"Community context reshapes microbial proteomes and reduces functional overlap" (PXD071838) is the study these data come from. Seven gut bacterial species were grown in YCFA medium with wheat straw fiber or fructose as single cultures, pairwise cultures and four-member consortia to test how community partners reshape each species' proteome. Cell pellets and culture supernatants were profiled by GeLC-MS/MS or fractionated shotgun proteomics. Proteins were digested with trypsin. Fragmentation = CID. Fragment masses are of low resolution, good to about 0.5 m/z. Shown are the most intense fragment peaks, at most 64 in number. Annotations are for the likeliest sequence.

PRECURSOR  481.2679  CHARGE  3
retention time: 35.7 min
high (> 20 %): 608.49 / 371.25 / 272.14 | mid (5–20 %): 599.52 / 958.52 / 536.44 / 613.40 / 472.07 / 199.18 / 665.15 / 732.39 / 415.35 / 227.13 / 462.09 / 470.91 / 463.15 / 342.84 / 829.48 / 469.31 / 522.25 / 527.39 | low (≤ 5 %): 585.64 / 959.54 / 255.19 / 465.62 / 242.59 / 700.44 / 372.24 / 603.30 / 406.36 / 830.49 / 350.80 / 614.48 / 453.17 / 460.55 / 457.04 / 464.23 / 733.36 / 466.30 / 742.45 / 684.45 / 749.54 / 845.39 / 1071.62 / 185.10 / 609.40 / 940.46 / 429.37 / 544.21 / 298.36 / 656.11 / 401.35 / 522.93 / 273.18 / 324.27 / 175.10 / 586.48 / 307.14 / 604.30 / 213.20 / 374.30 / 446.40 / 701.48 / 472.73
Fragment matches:
m/z 272.14: y(2) +PR
m/z 371.25: y(3) +V
m/z 613.40: y(5) +EI
m/z 742.45: y(6) +E
m/z 608.49: y(10)++
m/z 665.15: y(11)++ +I
m/z 227.13: b(2) +LI
m/z 700.44: b(6)
m/z 350.80: b(6)++
m/z 829.48: b(7) +E
m/z 415.35: b(7)++
m/z 958.52: b(8) +E
m/z 1071.62: b(9) +I
m/z 536.44: b(9)++
m/z 255.19: y(2)-NH3
m/z 466.30: y(4)-H2O
m/z 599.52: y(10)-H2O++
m/z 940.46: b(8)-H2O
m/z 470.91: b(8)-H2O++
m/z 527.39: b(9)-H2O++
m/z 199.18: a(2)
m/z 372.24: y(3) 13C
m/z 614.48: y(5) 13C
m/z 701.48: b(6) 13C
m/z 830.49: b(7) 13C
m/z 959.54: b(8) 13C
Likeliest peptide: LIKTEDEEIVPR
Confidence in the match: 99%
Modifications: none | Elemental formula: C63H108N16O22 | Calculated monoisotopic mass: 1440.7824 Da | Error: -0.4 ppm | Intensity explained: 71% | Measured neutral mass: 1440.782 Da